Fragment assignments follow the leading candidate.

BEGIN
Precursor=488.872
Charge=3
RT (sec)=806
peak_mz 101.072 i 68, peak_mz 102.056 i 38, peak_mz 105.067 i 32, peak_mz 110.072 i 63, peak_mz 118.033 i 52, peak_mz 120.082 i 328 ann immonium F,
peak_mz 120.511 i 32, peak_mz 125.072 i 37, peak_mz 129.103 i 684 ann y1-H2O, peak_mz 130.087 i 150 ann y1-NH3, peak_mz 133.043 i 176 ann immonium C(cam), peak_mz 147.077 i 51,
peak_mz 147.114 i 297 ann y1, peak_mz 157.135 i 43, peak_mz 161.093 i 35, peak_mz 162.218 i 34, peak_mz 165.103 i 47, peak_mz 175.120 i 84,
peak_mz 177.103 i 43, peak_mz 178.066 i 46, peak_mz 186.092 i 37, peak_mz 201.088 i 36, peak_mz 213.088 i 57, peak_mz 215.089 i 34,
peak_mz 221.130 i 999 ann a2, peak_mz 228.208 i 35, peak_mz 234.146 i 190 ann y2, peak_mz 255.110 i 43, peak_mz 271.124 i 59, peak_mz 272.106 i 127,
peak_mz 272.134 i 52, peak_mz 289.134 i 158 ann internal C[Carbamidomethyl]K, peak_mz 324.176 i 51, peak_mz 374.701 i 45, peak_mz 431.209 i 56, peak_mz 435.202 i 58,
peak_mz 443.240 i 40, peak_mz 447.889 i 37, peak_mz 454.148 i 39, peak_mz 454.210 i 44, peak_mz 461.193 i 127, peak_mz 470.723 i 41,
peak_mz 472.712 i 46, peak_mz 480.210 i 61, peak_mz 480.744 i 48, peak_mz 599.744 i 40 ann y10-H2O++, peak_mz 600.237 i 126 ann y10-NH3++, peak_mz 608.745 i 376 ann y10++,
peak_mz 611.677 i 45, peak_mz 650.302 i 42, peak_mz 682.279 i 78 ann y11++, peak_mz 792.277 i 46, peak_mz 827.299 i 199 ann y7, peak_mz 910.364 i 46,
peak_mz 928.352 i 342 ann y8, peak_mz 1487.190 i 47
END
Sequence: TFC[Carbamidomethyl]KTSGC[Carbamidomethyl]C[Carbamidomethyl]Q[Deamidated]SK [0.99]
Elemental formula: C57H93N17O22S3 | Monoisotopic mass: 1463.5843 Da | Source protein: Aldehyde oxidase (AOX1, Q06278) | Protein positions: 163-174 | Species: Homo sapiens

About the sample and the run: The sample was sourced from Homo sapiens. Sample conditions: method: Q Exactive, LC-MS/MS. The digest was prepared with trypsin. Spectra were acquired by HCD fragmentation.